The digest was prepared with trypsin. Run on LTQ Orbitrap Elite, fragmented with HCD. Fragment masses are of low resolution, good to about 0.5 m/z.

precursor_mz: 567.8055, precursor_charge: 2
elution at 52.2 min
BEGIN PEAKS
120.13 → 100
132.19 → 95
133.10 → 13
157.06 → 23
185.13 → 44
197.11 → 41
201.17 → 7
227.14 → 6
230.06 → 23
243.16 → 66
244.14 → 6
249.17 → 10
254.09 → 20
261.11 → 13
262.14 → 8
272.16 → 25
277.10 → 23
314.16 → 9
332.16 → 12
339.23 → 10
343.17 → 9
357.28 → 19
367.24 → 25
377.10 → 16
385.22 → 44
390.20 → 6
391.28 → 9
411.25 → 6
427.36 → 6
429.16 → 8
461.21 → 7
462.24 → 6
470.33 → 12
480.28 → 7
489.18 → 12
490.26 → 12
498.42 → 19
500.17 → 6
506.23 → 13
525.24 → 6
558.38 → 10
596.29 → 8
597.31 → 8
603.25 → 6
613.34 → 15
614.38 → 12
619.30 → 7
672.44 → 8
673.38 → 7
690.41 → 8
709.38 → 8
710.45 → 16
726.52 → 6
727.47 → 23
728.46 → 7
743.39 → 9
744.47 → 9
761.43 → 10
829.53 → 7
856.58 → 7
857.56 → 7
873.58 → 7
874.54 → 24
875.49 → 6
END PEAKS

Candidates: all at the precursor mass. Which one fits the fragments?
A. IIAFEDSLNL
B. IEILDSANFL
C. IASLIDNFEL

Select C (IASLIDNFEL). Matched b and y ions by option: 3 for A, 3 for B and 9 for C.

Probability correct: 99%
Marked peaks:
| m/z | ion |
|---|---|
| 120.13 | F immonium |
| 132.19 | y1 |
| 157.06 | a2 |
| 185.13 | b2 |
| 243.16 | y2-H2O |
| 254.09 | b3-H2O |
| 261.11 | y2 |
| 272.16 | b3 |
| 357.28 | a4 |
| 367.24 | b4-H2O |
| 385.22 | b4 |
| 390.20 | y3-H2O |
| 470.33 | a5 |
| 480.28 | b5-H2O |
| 498.42 | b5 |
| 613.34 | b6 |
| 619.30 | y5-H2O |
| 709.38 | b7-H2O |
| 710.45 | b7-NH3 |
| 727.47 | b7 |
| 728.46 | b7 isotope |
| 856.58 | b8-H2O |
| 857.56 | b8-NH3 |
| 874.54 | b8 |
| 875.49 | b8 isotope |